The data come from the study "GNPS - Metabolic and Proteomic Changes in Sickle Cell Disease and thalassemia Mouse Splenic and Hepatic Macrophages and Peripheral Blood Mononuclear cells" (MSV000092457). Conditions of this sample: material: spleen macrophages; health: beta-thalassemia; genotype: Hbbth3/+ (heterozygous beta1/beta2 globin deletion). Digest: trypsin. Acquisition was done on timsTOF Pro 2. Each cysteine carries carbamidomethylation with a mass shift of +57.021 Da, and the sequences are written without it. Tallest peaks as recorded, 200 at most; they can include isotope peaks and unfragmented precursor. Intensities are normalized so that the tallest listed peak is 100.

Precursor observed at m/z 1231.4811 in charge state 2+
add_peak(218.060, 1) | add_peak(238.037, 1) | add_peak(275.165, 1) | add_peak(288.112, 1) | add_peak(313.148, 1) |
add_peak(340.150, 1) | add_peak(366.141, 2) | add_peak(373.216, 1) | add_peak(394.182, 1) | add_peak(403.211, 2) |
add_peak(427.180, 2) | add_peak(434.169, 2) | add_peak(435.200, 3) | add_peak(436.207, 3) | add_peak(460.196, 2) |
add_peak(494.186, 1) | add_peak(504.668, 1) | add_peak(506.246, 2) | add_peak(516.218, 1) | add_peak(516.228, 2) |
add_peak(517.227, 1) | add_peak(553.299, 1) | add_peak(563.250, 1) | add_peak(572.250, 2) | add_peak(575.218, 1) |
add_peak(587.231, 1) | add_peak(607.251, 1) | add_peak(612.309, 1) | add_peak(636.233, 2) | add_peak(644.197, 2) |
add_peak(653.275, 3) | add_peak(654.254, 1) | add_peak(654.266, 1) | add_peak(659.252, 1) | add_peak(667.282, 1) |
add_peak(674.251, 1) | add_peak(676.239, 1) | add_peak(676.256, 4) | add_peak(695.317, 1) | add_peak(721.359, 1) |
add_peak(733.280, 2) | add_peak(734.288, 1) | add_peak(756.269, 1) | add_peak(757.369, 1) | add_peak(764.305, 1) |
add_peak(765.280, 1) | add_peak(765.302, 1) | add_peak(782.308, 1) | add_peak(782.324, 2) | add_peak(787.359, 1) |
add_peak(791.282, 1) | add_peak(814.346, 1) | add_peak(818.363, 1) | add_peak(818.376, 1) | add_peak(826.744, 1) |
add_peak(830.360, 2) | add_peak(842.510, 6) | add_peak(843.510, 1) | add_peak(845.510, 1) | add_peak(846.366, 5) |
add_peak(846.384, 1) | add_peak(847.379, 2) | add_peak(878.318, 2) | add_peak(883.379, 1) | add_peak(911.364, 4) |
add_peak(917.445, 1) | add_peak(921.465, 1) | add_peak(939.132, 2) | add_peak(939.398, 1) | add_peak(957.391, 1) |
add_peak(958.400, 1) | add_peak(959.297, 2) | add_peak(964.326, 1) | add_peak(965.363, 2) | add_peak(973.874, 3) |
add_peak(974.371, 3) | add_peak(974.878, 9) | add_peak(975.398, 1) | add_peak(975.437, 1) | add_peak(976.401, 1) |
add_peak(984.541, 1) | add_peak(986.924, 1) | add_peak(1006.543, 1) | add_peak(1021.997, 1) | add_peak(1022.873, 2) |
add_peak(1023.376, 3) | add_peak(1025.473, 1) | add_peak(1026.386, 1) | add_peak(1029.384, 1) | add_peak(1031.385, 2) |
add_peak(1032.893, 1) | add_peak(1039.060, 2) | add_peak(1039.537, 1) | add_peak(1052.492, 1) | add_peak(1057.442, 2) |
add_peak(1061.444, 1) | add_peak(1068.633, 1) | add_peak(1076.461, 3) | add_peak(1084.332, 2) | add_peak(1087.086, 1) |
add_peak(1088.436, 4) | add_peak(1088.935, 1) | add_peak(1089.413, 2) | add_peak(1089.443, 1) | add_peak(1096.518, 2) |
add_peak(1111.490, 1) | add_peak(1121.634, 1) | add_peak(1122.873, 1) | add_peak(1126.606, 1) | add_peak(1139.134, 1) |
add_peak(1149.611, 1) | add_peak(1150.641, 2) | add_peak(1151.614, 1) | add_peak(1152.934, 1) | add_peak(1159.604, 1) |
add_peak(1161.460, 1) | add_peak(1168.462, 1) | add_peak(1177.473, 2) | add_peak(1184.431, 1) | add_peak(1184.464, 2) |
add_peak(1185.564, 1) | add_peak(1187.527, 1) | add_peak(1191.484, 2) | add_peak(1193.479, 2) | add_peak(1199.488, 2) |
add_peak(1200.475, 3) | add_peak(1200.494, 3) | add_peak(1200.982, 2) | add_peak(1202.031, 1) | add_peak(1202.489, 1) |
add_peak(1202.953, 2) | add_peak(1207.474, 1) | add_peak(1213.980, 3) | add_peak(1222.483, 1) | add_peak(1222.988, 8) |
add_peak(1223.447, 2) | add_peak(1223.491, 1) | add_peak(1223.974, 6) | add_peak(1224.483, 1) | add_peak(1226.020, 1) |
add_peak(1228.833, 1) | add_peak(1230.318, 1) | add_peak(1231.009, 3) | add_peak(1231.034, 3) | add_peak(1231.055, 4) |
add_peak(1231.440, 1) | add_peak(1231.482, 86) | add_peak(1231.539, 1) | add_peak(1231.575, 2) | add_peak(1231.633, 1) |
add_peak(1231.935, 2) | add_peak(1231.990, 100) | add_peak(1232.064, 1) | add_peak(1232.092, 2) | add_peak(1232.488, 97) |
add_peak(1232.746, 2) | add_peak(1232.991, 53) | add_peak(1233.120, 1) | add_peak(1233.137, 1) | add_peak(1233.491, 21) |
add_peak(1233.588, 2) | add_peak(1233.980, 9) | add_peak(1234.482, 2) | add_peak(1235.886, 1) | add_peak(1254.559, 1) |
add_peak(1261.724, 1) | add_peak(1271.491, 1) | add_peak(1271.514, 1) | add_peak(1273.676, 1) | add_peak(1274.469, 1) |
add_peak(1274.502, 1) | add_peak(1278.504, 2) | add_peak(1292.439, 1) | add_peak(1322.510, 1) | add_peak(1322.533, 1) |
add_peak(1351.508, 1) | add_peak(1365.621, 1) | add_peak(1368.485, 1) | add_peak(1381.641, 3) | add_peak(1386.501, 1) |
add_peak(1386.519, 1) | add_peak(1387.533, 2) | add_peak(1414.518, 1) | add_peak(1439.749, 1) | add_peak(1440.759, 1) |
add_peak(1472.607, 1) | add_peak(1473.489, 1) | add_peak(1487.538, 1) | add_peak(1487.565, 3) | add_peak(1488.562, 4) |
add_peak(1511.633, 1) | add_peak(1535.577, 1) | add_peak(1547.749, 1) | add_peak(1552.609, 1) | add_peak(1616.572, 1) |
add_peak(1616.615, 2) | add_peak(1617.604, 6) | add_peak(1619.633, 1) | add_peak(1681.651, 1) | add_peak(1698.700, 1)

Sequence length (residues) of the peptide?
Length: 22 residues.

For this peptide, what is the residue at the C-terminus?
That is lysine (K).

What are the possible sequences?
GTELDCGIETDSGTDEEM(+15.99)ACQK
Posterior probability: 0.99

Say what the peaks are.
435.20 y3+, 506.25 y4+, 516.23 b5+, 653.28 y5+, 676.26 b6+, 733.28 b7+, 734.29 b7+ 13C, 764.31 y6-H2O+, 765.28 y6-NH3+, 782.32 y6+, 818.38 a8+, 846.37 b8+, 911.36 y7+, 957.39 b9-H2O+, 958.40 b9-H2O+ 13C, 965.36 y17-NH3++, 973.87 y17++, 974.37 y17++ 13C, 975.40 b9+, 976.40 b9+ 13C, 1022.87 y18-NH3++, 1023.38 y18-NH3++ 13C, 1026.39 y8+, 1031.39 y18++, 1076.46 b10+, 1184.46 y10+, 1191.48 b11+, 1199.49 p-CH4SO++, 1202.95 y21++, 1222.48 p-H2O++, 1222.99 p-NH3++, 1223.49 p-NH3++ 13C, 1231.48 p++, 1271.49 y11+, 1278.50 b12+, 1322.51 y12-CH4SO+, 1368.49 y12-H2O+, 1386.52 y12+, 1387.53 y12+ 13C, 1487.57 y13+, 1488.56 y13+ 13C, 1552.61 y14-CH4SO+, 1616.62 y14+